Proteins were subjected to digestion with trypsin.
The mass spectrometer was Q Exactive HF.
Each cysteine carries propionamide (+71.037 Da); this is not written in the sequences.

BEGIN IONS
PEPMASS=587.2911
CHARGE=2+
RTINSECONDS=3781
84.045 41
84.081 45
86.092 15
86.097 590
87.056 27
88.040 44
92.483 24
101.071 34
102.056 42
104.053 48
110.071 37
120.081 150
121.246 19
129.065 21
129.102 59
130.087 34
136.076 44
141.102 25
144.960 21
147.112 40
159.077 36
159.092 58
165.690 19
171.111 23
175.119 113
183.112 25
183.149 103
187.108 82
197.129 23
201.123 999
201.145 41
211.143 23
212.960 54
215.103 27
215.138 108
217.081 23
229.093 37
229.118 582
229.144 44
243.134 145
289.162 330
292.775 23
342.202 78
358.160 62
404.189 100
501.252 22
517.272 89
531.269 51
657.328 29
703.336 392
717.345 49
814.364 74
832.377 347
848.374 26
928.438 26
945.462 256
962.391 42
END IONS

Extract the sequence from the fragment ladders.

Precursor m/z 587.2911, charge 2+, neutral mass 1172.568 Da.

y series read C-terminus first; origin at water plus a proton (19.018):
y1 175.119: +156.101 = R
y2 289.162: +114.043 = N
y3 404.189: +115.027 = D
y4 517.272: +113.083 = L/I
y(n) 703.336: +186.064 = a gap consistent with W, or A + D, or E + G
y(n) 832.377: +129.041 = E
y(n) 945.462: +113.085 = L/I
What remains between the final y ion and the whole peptide (MH+)? 228.11 = a gap consistent with D + L/I, or E + V, or M + P

The b series is read from the N-terminus and starts from a proton (1.007):
b2 229.118: +228.111 = a gap consistent with D + L/I, or E + V, or M + P
b3 342.202: +113.084 = L/I

Partial sequence: (228.111 Da)LE(186.064 Da)LDNR. L = Leu or Ile.

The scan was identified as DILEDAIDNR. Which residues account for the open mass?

DI weighs 228.111, for the gap of 228.111.
DA weighs 186.064, for the gap of 186.064.
Peptide mass: 1172.567 Da (calculated).

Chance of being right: 99%
Peak labels:
* 201.123 = a2
* 86.097 = Imm-L/I
* 229.118 = b2
* 703.336 = y6
* 832.377 = y7
* 289.162 = y2
* 945.462 = y8
* 243.134 = int LE
* 175.119 = y1
* 215.138 = int LE-CO
* 404.189 = y3
* 517.272 = y4
* 342.202 = b3
* 814.364 = y7-H2O
* 358.160 = int LED
* 88.040 = a1
* 102.056 = Imm-E
* 84.045 = Imm-E-H2O
* 87.056 = Imm-N
* 928.438 = y8-NH3